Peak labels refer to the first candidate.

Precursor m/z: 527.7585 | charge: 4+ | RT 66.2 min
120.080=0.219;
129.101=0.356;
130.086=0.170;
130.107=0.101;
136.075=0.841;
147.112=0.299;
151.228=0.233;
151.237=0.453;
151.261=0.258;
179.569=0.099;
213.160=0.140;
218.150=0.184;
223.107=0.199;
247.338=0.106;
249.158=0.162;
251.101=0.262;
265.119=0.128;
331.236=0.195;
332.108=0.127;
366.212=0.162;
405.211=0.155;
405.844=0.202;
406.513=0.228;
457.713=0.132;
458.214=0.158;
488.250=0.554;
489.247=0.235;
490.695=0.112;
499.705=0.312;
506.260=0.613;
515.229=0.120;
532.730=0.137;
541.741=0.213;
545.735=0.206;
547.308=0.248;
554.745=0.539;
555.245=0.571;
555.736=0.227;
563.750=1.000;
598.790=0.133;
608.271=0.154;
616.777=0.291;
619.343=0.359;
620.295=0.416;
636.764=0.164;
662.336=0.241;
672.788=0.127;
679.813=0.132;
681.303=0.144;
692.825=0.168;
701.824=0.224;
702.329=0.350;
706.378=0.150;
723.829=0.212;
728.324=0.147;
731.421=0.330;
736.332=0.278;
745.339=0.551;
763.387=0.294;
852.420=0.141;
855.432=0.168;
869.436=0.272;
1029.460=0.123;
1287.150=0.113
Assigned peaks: 147.112 y1 +K | 218.150 y2 +A | 331.236 y3 +L | 547.308 y5 +SE | 662.336 y6 +D | 763.387 y7 +T | 1029.460 y9 +D(ca)L | 515.229 y9(2+) | 563.750 y10(2+) +P | 620.295 y11(2+) +L | 701.824 y12(2+) +Y | 745.339 y13(2+) +S | 852.420 y15(2+) +TL | 405.211 b3 +KFE | 506.260 b4 +T | 619.343 b5 +L | 706.378 b6 +S | 869.436 b7 +Y | 616.777 b10(2+) +LPD(ca) | 129.101 y1-H2O | 130.086 y1-NH3 | 554.745 y10-H2O(2+) | 555.245 y10-NH3(2+) | 692.825 y12-H2O(2+) | 736.332 y13-H2O(2+) | 488.250 b4-H2O | 608.271 b10-NH3(2+) | 223.107 int SY-CO | 251.101 int SY | 332.108 int DSE | 120.080 immonium F | 136.075 immonium Y | 130.107 y1-H2O+i | 702.329 y12(2+)+i
Peptide candidates: {"KFETLSYLPDLTDSELAK and a calcium ion in place of two protons (+37.947 Da), position not fixed by the fragments": "90%"}

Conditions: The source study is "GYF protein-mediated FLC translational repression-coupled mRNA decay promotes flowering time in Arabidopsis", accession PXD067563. Sample source (organism): Arabidopsis thaliana. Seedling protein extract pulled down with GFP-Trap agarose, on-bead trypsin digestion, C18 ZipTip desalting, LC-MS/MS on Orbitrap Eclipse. Experimental condition: material: seedlings; time: 1 week old; genotype: wild type; treatment: GFP-Trap pull-down; extract: GFP-Trap immunoprecipitate, on-bead digest. Digestion protease: trypsin. These are HCD spectra acquired on Orbitrap Eclipse.